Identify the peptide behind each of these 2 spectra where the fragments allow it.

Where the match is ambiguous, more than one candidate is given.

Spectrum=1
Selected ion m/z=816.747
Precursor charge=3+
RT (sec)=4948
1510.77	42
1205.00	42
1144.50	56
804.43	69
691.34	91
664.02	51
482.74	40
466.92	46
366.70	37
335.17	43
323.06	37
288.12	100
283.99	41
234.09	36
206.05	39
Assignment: TADVAGDGTTTATVLAQAIVQEGMK (prob. 60%)
Precursor neutral mass: 2447.219 Da
Ions assigned:
mz,ion
288.12,b3
691.34,y6
804.43,y7
1144.50,b13-H2O
335.17,y3

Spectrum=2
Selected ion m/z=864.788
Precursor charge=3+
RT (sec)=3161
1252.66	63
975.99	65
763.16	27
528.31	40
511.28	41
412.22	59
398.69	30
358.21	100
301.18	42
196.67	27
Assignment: TASGIVIPDSAAEKPDQGEVVAVGPGK (prob. 60%)
Precursor neutral mass: 2591.342 Da
Ions assigned:
mz,ion
358.21,y4
975.99,y20²⁺
1252.66,y13
412.22,b5-H2O
301.18,y3
511.28,b6-H2O
528.31,y6

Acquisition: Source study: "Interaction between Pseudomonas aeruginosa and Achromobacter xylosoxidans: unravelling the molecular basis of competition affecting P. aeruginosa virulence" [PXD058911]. The study covers Pseudomonas aeruginosa and Achromobacter xylosoxidans. Proteins were run briefly into SDS-PAGE, excised as a single band, trypsin-digested, and the peptides analysed label-free by LC-MS/MS on a Q Exactive HF. Enzyme used for proteolysis: trypsin. Mass spectrometer: Q Exactive HF.